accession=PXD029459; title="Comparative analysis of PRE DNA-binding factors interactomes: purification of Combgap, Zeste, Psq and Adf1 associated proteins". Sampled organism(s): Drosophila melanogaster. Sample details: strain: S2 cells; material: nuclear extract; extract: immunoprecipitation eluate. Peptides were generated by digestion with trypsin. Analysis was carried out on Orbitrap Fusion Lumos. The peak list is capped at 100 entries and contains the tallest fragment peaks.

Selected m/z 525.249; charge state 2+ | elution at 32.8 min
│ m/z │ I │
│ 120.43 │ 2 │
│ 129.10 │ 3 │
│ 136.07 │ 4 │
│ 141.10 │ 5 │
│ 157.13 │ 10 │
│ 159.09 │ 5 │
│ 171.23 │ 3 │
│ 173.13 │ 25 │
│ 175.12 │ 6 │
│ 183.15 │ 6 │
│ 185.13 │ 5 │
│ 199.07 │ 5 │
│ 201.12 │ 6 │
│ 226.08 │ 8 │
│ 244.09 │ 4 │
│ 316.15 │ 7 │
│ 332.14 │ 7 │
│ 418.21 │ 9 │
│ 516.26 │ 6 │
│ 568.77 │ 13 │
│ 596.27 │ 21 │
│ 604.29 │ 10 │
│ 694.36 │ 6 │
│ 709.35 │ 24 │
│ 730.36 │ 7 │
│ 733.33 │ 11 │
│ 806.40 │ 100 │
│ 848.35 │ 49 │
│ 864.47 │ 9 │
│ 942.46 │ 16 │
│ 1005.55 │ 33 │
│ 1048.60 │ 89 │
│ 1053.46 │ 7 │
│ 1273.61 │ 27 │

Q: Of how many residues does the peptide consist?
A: A total of 8 residues.

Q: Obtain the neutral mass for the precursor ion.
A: M = (m/z − 1.00728) × 2 = 1048.483 Da.

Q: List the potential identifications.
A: ENPLEEYR (95%)

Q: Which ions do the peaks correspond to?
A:
  136.07 Imm-Y
  175.12 y1
  226.08 b2-H2O
  244.09 b2
  596.27 y4
  709.35 y5
  806.40 y6

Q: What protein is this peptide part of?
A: Endonuclease G inhibitor, isoform A (EndoGI, Q9V3V9), residues 216 to 223.

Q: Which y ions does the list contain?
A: y1, y4, y5 and y6.

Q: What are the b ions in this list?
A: b2.

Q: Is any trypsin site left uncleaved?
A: Zero.